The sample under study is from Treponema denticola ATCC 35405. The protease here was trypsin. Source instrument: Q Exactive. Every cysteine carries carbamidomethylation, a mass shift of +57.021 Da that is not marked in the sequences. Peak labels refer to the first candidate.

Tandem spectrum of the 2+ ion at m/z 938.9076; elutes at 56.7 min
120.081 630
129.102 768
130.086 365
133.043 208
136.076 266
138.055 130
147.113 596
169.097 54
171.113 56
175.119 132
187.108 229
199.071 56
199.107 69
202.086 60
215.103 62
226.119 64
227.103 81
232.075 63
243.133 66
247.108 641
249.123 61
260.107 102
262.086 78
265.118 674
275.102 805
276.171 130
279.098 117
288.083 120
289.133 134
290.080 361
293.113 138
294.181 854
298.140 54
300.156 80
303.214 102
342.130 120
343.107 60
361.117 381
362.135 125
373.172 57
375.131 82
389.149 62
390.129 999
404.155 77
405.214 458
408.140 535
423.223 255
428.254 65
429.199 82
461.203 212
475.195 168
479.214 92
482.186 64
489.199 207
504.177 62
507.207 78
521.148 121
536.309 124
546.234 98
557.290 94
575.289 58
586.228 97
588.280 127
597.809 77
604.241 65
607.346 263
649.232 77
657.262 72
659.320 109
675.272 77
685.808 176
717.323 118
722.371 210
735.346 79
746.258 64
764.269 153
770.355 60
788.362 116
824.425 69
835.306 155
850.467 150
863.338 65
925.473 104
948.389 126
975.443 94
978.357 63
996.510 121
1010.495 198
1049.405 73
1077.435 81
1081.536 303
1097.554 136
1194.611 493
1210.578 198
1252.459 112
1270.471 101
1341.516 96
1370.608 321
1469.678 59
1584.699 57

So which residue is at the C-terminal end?
It is lysine (K).

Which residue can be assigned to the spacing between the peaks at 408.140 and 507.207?
The peaks are 99.067 apart, matching valine (V) with residue mass 99.068.

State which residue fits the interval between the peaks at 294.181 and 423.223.
Measured gap 129.042 versus residue mass 129.043: a match to glutamate (E).

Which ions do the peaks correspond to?
y1+ +K	147.113
y2+ +F	294.181
y3+ +E	423.223
y4+ +I	536.309
y5+ +A	607.346
y6+ +D	722.371
y7+ +K	850.467
y8+ +C	1010.495
y9+ +A	1081.536
y10+ +E	1210.578
y11+ +C	1370.608
y11++	685.808
y12+ +V	1469.678
y12++	735.346
y13+ +D	1584.699
b2+ +EY	293.113
b3+ +D	408.140
b4+ +V	507.207
b10+	1270.471
b11+ +A	1341.516
y1-H2O+	129.102
y1-NH3+	130.086
y2-H2O+	276.171
y3-H2O+	405.214
b2-H2O+	275.102
b3-H2O+	390.129
b4-H2O+	489.199
b5-H2O+	649.232
b10-H2O+	1252.459
a2+	265.118
a4+	479.214
internal DV-CO	187.108
internal DV	215.103
internal AC	232.075
internal IE	243.133
internal VC	260.107
internal CE-CO	262.086
internal YD	279.098
internal CK	289.133
internal CE	290.080
internal DAI	300.156
internal CEA-H2O	343.107
internal CEA	361.117
internal DVC	375.131
internal VCE	389.149
internal DAIE	429.199
internal ACKD	475.195
internal DVCE	504.177
internal CEAC	521.148
F immonium	120.081
C(cam) immonium	133.043
Y immonium	136.076

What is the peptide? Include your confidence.
  EYDVCEACKDAIEFK, 99%

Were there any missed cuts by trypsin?
The enzyme failed to cut after K9, giving a count of 1.

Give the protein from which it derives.
Uncharacterized protein (TDE_1483, Q73MM5), residues 27 to 41.

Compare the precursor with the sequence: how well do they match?
m/z calculated: 938.9082. Resulting error: -0.7 ppm.